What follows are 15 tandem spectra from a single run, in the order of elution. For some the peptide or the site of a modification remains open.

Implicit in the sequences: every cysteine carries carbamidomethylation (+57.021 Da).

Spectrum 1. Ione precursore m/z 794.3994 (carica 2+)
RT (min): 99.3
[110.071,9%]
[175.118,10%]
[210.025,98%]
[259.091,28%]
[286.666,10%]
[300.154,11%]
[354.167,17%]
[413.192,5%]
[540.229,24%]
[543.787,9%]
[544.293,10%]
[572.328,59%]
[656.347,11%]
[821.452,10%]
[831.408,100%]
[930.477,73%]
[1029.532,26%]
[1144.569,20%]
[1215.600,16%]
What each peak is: 175.12 -> y1+, 831.41 -> y8+, 930.48 -> y9+, 1029.53 -> y10+, 1144.57 -> y11+, 1215.60 -> y12+, 259.09 -> b2+, 656.35 -> y13-NH3++, 354.17 -> b3-H2O+, 540.23 -> b5-H2O+, 300.15 -> internal LAD
Peptide call: EELADVVGQQNASAR with an M+1 precursor
Confidence: 90%
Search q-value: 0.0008

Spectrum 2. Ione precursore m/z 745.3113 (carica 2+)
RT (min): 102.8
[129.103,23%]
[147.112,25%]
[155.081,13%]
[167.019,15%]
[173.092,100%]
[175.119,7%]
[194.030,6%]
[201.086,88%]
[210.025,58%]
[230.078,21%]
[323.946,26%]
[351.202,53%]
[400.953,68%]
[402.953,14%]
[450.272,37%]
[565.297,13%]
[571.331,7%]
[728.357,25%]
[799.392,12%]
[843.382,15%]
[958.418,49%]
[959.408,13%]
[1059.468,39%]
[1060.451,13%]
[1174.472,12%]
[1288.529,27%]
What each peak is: 147.11 -> y1+, 351.20 -> y3+, 450.27 -> y4+, 565.30 -> y5+, 728.36 -> y6+, 843.38 -> y7+, 958.42 -> y8+, 1059.47 -> y9+, 1174.47 -> y10+, 1288.53 -> y11+, 201.09 -> b2+, 129.10 -> y1-H2O+, 173.09 -> a2+, 230.08 -> internal ND
Peptide call: AENDTDDYDVGFK with an M+1 precursor
Confidence: 99%
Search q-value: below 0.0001

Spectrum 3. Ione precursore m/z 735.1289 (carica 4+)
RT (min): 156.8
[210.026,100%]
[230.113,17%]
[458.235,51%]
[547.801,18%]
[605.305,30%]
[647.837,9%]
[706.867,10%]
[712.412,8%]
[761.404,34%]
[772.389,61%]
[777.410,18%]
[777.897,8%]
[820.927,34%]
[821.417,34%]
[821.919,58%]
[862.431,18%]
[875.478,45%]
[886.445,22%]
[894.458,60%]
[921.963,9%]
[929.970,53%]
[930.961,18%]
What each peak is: 458.24 -> y4+, 605.31 -> y5+, 761.40 -> y7+, 706.87 -> y13++, 772.39 -> y14++, 821.92 -> y15++, 886.45 -> y16++, 921.96 -> y17++, 547.80 -> b10++, 647.84 -> b12++
Peptide call: IKHTLEGLSDAEVMDKLGHTGVFPEGR with an M+1 precursor
Confidence: 90%
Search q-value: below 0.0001

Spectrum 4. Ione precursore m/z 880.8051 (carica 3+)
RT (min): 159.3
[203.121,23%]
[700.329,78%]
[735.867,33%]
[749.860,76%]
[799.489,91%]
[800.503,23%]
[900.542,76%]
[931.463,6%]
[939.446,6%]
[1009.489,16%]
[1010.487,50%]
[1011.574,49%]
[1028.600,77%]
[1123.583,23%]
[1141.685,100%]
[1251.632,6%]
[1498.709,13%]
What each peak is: 799.49 -> y7+, 900.54 -> y8+, 1028.60 -> y9+, 1141.69 -> y10+, 700.33 -> b13++, 1498.71 -> b14+, 749.86 -> b14++, 1011.57 -> y9-NH3+, 1010.49 -> b19-NH3++, 203.12 -> a2+
Peptide call: MVKGEKPDVDADNVIQTPVELITK with an M+1 precursor
Confidence: 60%

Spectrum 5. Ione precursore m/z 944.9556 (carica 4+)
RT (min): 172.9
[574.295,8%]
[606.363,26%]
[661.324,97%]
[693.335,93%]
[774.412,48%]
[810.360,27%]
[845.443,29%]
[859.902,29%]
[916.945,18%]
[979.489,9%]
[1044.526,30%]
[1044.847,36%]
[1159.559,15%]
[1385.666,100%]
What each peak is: 574.30 -> y5+, 661.32 -> y6+, 774.41 -> y7+, 845.44 -> y8+, 1159.56 -> y11+, 1385.67 -> y13+, 693.34 -> y13++, 810.36 -> b15++, 859.90 -> b16++
Peptide call: AFVAGDSNQQRGECVVLVGGWSAPEGEQAISAEAQR with an M+3 precursor
Confidence: 60%

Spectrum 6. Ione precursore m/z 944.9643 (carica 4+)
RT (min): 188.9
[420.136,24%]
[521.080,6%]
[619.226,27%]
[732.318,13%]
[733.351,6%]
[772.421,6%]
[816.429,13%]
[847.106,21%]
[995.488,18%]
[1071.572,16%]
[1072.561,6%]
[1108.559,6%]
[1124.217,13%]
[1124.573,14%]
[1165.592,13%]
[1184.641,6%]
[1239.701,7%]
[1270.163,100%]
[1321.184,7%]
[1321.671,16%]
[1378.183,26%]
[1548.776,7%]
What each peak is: 1239.70 -> y12+, 1270.16 -> y24++, 847.11 -> y24+++, 1378.18 -> y26++, 420.14 -> b3+, 619.23 -> b5+, 732.32 -> b6+
Peptide call: CMQQALSTVDTPIDYLNTHGTSTPVGDVAEIKGVR with an M+3 precursor
Confidence: 30%
Also possible: CMQQALSTVDTPIDYLN[+0.9840]THGTSTPVGDVAEIKGVR with an M+2 precursor 25%

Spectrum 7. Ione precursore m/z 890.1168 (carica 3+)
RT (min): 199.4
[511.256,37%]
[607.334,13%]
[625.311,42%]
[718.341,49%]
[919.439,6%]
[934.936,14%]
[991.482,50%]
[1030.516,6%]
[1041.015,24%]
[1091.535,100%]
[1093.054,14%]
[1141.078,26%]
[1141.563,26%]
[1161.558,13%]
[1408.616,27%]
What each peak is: 919.44 -> y9+, 934.94 -> y16++, 991.48 -> y17++, 1041.02 -> y18++, 1091.54 -> y19++, 1141.08 -> y20++
Peptide call: LGSQVTVIEYLDRICPGTDTETAK with an M+2 precursor
Confidence: 90%
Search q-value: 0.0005

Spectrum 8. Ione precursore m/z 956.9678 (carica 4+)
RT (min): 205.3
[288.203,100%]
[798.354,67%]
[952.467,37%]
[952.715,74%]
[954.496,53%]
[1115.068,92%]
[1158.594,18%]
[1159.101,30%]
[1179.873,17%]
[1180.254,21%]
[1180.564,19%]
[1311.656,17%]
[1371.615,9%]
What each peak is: 288.20 -> y2+, 954.50 -> y7+, 1311.66 -> y11+, 1115.07 -> y19++, 1158.59 -> y20++, 1371.62 -> b11+, 798.35 -> b13++, 952.47 -> precursor-NH3++++, 952.72 -> precursor-NH3++++ isotope, 1159.10 -> y20++ isotope
Peptide call: FLGEHWACELQHSPLDVVAWHGSNVPYKYDLR with an M+1 precursor
Confidence: 60%

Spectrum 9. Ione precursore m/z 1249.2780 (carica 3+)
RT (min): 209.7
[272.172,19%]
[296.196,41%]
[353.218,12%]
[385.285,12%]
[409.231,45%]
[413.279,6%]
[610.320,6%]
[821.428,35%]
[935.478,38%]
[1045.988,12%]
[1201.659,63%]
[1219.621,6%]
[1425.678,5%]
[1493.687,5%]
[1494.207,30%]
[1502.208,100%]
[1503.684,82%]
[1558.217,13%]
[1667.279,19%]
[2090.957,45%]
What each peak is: 272.17 -> y2+, 409.23 -> y3+, 821.43 -> y7+, 935.48 -> y8+, 1219.62 -> y11+, 610.32 -> y11++, 2090.96 -> y18+, 1045.99 -> y18++, 1502.21 -> y27++, 413.28 -> b4+, 1493.69 -> y27-NH3++, 296.20 -> b3-H2O+, 385.29 -> a4+
Peptide call: ISLVAEQPGTTWEGLAPDEYGFYANVNPTVDHPR with an M+2 precursor
Confidence: 60%

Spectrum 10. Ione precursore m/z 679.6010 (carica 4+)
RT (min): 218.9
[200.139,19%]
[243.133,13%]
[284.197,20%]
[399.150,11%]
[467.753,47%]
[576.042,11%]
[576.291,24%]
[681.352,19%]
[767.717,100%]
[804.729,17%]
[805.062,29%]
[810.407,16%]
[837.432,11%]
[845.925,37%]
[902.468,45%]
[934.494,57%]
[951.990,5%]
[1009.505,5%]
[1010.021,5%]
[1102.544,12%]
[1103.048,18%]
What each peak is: 810.41 -> y15++, 845.93 -> y16++, 902.47 -> y17++, 1009.51 -> y19++, 1102.54 -> y21++, 767.72 -> y22+++, 284.20 -> b3+, 243.13 -> internal IE, 399.15 -> internal PGED, 1103.05 -> y21++ isotope
Peptide call: GLIEPGEDVLAAADRELKEEAGFGAR with an M+2 precursor
Confidence: 90%
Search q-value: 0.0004

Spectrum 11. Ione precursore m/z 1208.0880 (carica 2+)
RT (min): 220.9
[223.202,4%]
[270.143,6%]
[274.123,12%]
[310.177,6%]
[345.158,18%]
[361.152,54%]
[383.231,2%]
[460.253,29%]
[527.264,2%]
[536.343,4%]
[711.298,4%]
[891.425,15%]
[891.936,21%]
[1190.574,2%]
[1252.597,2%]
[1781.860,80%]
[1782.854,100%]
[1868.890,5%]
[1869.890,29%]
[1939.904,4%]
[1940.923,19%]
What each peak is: 310.18 -> y2+, 536.34 -> y4+, 1781.86 -> y17+, 891.43 -> y17++, 1868.89 -> y18+, 361.15 -> b3+, 527.26 -> b5-H2O+, 274.12 -> internal CI, 345.16 -> internal CIA, 1782.85 -> y17+ isotope, 1869.89 -> y18+ isotope
Peptide call: TVCIASPGGTSSEAMEIADIIYK with an M+2 precursor
Confidence: 90%
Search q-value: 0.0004

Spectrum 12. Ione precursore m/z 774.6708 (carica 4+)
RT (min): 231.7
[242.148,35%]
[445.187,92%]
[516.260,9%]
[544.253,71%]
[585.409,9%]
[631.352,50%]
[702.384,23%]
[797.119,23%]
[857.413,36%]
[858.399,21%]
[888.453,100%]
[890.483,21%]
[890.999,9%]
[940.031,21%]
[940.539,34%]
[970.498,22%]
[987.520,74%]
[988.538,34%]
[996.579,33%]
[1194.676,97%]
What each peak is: 585.41 -> y5+, 890.48 -> y15++, 940.03 -> y16++, 996.58 -> y17++, 1194.68 -> y21++, 242.15 -> b2+, 940.54 -> y16++ isotope
Peptide call: LQENGYPDALIVHRLDWETSGIILLAR with an M+3 precursor
Confidence: 55%
Also possible: LQEN[+0.9840]GYPDALIVHRLDWETSGIILLAR with an M+2 precursor 5%

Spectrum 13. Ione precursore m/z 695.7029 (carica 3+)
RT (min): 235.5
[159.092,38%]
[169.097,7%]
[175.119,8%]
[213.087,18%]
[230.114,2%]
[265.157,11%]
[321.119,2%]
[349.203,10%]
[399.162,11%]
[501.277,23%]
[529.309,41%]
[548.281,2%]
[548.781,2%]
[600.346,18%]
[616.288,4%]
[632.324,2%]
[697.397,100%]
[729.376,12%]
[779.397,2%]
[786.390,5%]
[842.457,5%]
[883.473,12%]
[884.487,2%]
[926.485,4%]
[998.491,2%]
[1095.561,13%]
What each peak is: 175.12 -> y1+, 529.31 -> y5+, 265.16 -> y5++, 600.35 -> y6+, 697.40 -> y7+, 349.20 -> y7++, 883.47 -> y8+, 998.49 -> y9+, 1095.56 -> y10+, 548.28 -> y10++, 616.29 -> b6+, 729.38 -> b7+, 842.46 -> b8+, 169.10 -> internal PA, 213.09 -> internal PD, 230.11 -> internal TQ, 159.09 -> imm W, 548.78 -> y10++ isotope
Peptide call: SDLTQALLFPDWPAPASVR with an M+1 precursor
Confidence: 99%
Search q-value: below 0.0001

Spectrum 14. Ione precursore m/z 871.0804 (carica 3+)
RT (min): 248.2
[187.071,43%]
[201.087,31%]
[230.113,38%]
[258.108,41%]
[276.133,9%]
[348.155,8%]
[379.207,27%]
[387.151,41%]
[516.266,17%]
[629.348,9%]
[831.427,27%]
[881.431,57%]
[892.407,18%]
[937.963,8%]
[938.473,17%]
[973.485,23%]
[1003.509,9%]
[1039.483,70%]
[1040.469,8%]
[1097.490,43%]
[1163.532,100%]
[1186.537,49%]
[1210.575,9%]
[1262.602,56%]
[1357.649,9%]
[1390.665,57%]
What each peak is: 379.21 -> y3+, 516.27 -> y4+, 629.35 -> y5+, 831.43 -> y7+, 1003.51 -> y9+, 1163.53 -> y10+, 1262.60 -> y11+, 1390.67 -> y12+, 881.43 -> y17++, 937.96 -> y18++, 973.49 -> y19++, 187.07 -> b2+, 258.11 -> b3+, 387.15 -> b4+, 230.11 -> a3+, 201.09 -> internal AE, 348.16 -> internal AEF
Peptide call: DAAEFMALGSGAVQVCTAAMLHGFR with an M+1 precursor
Confidence: 99%
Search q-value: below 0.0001

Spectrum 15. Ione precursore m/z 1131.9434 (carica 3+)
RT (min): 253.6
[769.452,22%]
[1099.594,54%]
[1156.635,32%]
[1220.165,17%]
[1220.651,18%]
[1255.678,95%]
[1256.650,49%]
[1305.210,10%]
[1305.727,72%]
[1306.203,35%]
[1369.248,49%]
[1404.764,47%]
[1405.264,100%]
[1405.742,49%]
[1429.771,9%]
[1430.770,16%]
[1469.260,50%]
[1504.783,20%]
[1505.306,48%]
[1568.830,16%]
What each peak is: 769.45 -> y14++, 1099.59 -> y20++, 1220.17 -> y22++, 1255.68 -> y23++, 1305.21 -> y24++, 1369.25 -> y25++, 1404.76 -> y26++, 1469.26 -> y27++, 1504.78 -> y28++, 1568.83 -> y30++, 1405.26 -> y26++ isotope
Peptide call: AAIGAAEAQVAQLTSEIDDSSLRAPINGIIQLR with an M+2 precursor
Confidence: 90%
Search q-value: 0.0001

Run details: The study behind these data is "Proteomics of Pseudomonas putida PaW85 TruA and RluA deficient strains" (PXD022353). The sample was obtained from Pseudomonas putida KT2440. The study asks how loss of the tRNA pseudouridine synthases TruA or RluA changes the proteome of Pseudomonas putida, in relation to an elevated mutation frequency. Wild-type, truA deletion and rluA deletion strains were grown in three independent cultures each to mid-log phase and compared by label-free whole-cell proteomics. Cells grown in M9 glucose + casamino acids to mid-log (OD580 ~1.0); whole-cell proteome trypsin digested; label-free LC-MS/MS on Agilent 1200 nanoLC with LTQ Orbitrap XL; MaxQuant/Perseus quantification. Sample conditions: strain: PaW85 (KT2440 isogenic); material: whole cells; genotype: truA deletion; medium: M9 glucose + casamino acids; time: mid-log phase. The digest was prepared with trypsin. The peptides were measured on LTQ Orbitrap XL.